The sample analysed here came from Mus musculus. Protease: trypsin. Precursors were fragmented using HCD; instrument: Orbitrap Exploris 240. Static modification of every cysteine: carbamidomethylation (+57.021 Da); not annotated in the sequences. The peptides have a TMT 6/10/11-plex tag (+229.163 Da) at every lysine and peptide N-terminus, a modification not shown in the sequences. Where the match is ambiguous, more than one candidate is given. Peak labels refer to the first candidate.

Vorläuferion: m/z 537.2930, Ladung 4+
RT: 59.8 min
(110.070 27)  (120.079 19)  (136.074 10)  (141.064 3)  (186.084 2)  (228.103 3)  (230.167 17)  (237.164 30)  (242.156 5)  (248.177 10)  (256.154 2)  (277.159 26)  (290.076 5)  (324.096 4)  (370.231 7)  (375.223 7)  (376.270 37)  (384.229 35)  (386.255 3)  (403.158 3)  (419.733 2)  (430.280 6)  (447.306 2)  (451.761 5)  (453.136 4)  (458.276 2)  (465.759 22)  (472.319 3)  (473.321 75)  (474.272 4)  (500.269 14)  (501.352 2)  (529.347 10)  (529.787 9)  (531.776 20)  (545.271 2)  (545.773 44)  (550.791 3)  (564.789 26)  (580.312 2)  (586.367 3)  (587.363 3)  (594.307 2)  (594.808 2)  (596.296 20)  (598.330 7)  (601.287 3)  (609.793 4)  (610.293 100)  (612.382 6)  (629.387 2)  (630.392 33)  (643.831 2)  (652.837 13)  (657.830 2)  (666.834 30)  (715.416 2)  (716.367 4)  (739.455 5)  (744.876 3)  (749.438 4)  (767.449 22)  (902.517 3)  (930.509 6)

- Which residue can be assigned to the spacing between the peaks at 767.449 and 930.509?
  For a gap of 163.060, the match is tyrosine (Y), with residue mass 163.063.

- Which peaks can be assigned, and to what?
  immonium H = 110.07; immonium Y = 136.07; int. AN = 186.08; intact tag = 230.17; y2^2+ = 237.16; int. CE = 290.08; int. YC = 324.10; b5-H2O^2+ = 375.22; y1 = 376.27; b5^2+ = 384.23; int. CEL = 403.16; b2 = 430.28; int. YCE = 453.14; b6^2+ = 465.76; y2 = 473.32; a3 = 501.35; b3 = 529.35; b7^2+ = 545.77; y3 = 587.36; b8-H2O^2+ = 601.29; b8^2+ = 610.29; b4-H2O = 612.38; b4 = 630.39; b9-H2O^2+ = 657.83; b9^2+ = 666.83; y5 = 715.42; b10^2+ = 716.37; a5 = 739.46; b11^2+ = 744.88; b5-H2O = 749.44; b5 = 767.45; a6 = 902.52; b6 = 930.51

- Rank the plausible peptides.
  SLVTHYCELVGANPK 99%

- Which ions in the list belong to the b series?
  b2, b3, b4, b5, b6, b7, b8, b9, b10 and b11.

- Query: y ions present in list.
  y1, y2, y3 and y5.

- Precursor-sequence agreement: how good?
  Calculated m/z: 537.2987; error: -10.7 ppm.